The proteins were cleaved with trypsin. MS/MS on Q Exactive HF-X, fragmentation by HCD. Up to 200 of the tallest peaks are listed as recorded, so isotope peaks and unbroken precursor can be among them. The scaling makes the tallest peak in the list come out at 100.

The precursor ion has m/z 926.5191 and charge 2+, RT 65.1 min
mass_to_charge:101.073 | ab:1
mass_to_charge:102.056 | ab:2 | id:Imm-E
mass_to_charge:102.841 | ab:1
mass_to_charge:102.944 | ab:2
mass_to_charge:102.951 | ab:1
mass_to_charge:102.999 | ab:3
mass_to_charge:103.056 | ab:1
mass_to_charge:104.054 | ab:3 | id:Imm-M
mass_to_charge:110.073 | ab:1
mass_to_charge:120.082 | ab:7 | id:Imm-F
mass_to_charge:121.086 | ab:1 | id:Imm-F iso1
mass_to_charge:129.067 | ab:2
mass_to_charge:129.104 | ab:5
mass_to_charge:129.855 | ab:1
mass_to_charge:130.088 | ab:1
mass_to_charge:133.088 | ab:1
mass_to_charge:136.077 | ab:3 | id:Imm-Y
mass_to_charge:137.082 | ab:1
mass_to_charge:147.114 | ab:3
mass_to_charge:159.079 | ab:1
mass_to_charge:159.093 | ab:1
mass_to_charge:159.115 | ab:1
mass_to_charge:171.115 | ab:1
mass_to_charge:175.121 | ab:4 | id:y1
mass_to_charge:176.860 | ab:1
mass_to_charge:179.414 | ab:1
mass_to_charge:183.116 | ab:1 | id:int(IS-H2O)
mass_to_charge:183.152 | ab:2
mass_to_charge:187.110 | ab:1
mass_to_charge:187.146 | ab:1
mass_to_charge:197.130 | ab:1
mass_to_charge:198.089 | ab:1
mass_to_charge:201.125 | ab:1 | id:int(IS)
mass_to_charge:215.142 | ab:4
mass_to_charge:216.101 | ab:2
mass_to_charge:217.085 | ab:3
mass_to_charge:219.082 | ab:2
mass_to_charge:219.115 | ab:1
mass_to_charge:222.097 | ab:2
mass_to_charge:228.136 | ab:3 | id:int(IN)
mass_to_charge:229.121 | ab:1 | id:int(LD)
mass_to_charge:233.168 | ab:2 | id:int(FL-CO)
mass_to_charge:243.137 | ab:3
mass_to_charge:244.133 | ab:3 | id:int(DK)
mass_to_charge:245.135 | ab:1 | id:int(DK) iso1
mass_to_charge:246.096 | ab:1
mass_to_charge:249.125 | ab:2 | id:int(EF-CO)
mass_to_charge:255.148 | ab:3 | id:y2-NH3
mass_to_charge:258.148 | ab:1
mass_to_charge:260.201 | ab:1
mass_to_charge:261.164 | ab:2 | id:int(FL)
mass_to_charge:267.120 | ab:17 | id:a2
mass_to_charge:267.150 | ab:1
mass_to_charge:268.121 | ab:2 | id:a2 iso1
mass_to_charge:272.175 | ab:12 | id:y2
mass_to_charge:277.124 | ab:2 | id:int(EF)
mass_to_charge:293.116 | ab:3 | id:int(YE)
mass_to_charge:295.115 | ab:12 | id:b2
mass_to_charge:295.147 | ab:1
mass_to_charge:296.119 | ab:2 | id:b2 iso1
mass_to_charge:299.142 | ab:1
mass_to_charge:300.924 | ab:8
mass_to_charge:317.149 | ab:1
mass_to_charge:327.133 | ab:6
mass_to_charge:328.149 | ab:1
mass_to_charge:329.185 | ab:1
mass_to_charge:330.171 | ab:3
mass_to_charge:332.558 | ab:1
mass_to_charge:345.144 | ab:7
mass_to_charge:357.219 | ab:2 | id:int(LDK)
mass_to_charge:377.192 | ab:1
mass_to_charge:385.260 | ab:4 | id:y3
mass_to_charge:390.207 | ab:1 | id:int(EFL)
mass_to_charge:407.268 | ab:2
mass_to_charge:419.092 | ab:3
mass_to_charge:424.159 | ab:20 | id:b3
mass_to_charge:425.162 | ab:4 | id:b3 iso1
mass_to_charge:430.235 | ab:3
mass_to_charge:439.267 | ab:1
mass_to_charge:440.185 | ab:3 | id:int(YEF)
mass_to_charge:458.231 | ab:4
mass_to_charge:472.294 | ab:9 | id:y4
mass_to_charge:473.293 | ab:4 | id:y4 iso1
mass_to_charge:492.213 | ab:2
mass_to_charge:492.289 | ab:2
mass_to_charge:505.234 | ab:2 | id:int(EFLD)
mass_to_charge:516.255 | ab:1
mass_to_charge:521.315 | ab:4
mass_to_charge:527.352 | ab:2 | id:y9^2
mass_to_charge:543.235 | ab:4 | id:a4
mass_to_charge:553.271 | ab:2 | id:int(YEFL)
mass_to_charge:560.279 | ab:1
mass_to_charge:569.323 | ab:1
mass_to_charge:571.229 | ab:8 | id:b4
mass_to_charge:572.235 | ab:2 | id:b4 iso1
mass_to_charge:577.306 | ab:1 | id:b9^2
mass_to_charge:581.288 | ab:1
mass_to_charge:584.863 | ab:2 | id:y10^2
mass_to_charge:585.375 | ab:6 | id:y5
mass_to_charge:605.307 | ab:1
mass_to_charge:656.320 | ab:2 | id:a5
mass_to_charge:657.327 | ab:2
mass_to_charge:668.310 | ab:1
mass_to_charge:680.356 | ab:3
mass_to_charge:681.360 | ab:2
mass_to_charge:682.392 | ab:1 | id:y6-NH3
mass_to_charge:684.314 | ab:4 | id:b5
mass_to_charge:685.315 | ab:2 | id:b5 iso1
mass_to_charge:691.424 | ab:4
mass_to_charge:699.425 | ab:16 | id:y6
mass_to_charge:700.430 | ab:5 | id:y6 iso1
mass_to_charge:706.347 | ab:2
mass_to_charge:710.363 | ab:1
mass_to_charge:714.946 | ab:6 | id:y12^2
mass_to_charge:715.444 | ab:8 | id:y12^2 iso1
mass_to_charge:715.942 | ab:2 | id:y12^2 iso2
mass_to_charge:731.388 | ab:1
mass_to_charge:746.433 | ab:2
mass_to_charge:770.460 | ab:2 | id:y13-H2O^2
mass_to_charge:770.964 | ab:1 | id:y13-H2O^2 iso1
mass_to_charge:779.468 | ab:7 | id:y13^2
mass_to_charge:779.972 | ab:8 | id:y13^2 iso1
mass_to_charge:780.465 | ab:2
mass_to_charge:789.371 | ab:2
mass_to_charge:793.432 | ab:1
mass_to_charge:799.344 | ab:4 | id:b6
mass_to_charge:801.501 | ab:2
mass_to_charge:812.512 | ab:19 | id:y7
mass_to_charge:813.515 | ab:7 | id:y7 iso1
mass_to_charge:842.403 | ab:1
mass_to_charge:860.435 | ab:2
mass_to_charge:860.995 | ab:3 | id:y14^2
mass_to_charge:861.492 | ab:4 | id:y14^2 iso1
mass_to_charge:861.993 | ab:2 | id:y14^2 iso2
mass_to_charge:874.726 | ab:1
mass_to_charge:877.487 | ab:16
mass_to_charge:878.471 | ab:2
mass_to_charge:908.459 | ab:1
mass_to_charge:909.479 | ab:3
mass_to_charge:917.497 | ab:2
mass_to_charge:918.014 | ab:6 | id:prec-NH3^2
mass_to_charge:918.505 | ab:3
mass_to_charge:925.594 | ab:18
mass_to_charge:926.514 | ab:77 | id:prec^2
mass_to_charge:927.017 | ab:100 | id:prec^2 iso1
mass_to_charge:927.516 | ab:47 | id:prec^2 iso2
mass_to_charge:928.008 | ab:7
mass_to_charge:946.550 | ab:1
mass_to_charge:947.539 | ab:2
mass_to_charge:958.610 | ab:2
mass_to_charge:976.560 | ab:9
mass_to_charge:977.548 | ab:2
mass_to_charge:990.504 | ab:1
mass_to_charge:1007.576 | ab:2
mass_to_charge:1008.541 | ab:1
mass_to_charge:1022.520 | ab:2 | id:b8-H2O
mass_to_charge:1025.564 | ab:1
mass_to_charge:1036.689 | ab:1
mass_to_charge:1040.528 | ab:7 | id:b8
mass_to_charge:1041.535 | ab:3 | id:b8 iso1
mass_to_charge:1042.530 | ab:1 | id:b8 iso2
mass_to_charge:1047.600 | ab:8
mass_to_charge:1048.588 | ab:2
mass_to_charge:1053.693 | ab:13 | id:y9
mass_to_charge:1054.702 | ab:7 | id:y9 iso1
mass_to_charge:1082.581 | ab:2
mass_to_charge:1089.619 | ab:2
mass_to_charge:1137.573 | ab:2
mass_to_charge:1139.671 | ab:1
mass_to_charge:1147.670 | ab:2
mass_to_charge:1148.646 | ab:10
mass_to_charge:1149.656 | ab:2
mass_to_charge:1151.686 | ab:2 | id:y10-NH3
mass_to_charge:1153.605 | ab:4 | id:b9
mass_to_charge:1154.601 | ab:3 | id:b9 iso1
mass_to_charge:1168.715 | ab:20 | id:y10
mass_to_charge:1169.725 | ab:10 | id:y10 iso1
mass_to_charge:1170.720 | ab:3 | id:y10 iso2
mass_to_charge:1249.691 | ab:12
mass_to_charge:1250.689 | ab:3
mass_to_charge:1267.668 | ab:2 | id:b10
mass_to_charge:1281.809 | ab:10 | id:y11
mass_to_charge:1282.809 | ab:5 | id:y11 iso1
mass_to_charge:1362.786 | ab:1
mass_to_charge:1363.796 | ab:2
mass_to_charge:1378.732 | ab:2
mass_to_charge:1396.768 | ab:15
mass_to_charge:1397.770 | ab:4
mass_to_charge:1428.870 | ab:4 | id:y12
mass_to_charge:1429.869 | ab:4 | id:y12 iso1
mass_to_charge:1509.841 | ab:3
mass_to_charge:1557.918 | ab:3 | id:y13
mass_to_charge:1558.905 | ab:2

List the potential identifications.
MYEFLDKLINISLPR - 99%

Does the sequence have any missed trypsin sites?
Cleavage was missed after K7, for a total of 1.

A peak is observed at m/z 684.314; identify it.
It is b5 at m/z 684.314: the first 5 residues (MYEFL), charge 1+.